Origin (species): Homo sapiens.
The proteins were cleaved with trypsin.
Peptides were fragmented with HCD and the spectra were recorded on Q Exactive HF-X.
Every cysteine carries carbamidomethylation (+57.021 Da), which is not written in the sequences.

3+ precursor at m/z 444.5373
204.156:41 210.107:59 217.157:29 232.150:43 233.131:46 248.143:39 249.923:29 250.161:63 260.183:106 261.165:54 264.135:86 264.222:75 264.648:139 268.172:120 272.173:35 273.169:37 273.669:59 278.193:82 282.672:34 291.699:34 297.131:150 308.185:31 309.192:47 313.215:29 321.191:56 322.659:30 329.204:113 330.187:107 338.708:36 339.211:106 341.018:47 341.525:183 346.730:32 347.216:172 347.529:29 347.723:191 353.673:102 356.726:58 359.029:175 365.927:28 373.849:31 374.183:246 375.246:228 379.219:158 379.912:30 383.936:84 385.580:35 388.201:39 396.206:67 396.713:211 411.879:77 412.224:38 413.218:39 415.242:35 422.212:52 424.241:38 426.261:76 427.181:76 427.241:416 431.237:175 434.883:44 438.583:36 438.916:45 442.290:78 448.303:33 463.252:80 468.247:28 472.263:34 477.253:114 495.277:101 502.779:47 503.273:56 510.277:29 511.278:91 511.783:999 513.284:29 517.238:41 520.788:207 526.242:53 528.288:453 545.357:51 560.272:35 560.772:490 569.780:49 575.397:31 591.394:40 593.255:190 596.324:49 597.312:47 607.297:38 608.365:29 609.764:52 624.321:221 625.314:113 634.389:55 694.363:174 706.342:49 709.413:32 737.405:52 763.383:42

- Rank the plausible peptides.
  * LPR(+6)S(ph)PS(ph)PYSR(+6), probability 0.99

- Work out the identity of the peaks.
  268.172 y2, 431.237 y3, 528.288 y4, 264.648 y4 2+, 609.764 y9 2+, 250.161 y2-H2O, 510.277 y4-H2O, 597.312 y5-H3PO4, 694.363 y6-H3PO4, 560.772 y9-H3PO4 2+, 442.290 b4-H3PO4, 706.342 b6-H3PO4, 353.673 b6-H3PO4 2+, 411.879 precursor-H3PO4 3+, 427.181 internal PR(+6)S(ph)

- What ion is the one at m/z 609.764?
  The peak at m/z 609.764 belongs to y9 2+, i.e. the last 9 residues (PRSPSPYSR), charge 2+.

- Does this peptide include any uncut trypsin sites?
  Missed sites: 0.

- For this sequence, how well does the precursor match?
  A theoretical m/z of 444.5364 puts the error at +1.9 ppm.

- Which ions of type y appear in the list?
  y2, y3, y4 and y9.